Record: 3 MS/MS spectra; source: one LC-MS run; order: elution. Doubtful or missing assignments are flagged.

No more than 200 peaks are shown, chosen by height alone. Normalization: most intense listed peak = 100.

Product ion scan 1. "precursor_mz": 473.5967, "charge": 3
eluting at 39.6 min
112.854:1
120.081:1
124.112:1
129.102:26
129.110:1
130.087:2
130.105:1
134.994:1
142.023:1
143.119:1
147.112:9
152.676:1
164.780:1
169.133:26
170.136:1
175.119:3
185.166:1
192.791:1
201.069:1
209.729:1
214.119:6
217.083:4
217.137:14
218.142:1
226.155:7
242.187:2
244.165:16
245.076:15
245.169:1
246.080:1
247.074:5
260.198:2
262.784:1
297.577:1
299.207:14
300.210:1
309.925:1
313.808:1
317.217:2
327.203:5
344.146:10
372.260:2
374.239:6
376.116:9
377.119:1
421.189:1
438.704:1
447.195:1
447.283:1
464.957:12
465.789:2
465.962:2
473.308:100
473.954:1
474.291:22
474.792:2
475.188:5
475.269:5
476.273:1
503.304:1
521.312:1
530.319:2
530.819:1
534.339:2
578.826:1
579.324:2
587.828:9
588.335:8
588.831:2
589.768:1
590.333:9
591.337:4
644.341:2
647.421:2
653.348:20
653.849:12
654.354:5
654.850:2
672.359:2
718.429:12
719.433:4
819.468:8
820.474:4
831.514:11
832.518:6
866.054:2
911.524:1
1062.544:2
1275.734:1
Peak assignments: 147.11 (y1) | 244.17 (y2) | 372.26 (y3) | 503.30 (y4) | 590.33 (y5) | 718.43 (y6) | 831.51 (y7) | 465.79 (y8++) | 530.32 (y9++) | 587.83 (y10++) | 653.35 (y11++) | 129.10 (y1-H2O) | 130.09 (y1-NH3) | 226.16 (y2-H2O) | 521.31 (y9-H2O++) | 578.83 (y10-H2O++) | 644.34 (y11-H2O++) | 217.14 (a2) | 344.15 (internal DEV) | 376.12 (internal MDE) | 475.19 (internal MDEV) | 475.27 (internal KSMK) | 130.11 (y1-H2O M+1) | 218.14 (a2 M+1) | 245.17 (y2 M+1) | 377.12 (internal MDE M+1) | 476.27 (internal KSMK M+1) | 530.82 (y9++ M+1) | 591.34 (y5 M+1) | 653.85 (y11++ M+1) | 654.35 (y11++ M+2) | 654.85 (y11++ M+3) | 719.43 (y6 M+1) | 832.52 (y7 M+1)
Proposed peptide: LMDEVIKSMKPK (0.99)
Precursor error: +0.7 ppm

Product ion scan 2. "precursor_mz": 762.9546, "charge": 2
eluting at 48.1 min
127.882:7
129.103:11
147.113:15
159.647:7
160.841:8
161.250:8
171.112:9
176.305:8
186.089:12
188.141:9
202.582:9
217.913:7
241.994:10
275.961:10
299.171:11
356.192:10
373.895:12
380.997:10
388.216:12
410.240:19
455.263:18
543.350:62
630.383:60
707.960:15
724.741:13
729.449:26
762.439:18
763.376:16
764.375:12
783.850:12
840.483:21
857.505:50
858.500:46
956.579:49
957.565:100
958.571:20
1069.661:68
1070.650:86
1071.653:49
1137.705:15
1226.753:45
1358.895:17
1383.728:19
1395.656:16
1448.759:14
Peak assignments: 147.11 (y1) | 543.35 (y5) | 630.38 (y6) | 729.45 (y7) | 857.51 (y8) | 956.58 (y9) | 1069.66 (y10) | 171.11 (b2) | 299.17 (b3) | 356.19 (b4) | 455.26 (b5) | 129.10 (y1-H2O) | 840.48 (y8-NH3) | 186.09 (internal GQ)
Proposed peptide: LGQGVLVQVSPSLVK selected as M+1 (0.55); LGQGVLVQ(deam)VSPSLVK (0.30)

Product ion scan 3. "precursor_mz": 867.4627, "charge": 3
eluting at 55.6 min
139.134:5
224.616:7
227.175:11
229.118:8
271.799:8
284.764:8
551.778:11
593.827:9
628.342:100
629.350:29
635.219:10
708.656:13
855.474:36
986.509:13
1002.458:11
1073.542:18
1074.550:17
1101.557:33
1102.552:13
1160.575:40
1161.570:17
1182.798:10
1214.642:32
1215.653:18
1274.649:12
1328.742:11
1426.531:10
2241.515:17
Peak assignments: 628.34 (y6) | 855.47 (y8) | 986.51 (y9) | 1073.54 (y10) | 1160.58 (y11) | 229.12 (b2) | 1101.56 (b10) | 1214.64 (b11) | 227.18 (internal LL) | 629.35 (y6 M+1) | 1074.55 (y10 M+1) | 1102.55 (b10 M+1) | 1161.57 (y11 M+1) | 1215.65 (b11 M+1)
Proposed peptide: VETNSRLDSVLLLSSMNLPGGELR (0.90)
Precursor error: +0.9 ppm

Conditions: Organism(s): Homo sapiens. For digestion, trypsin was used. The experiment used HCD for fragmentation.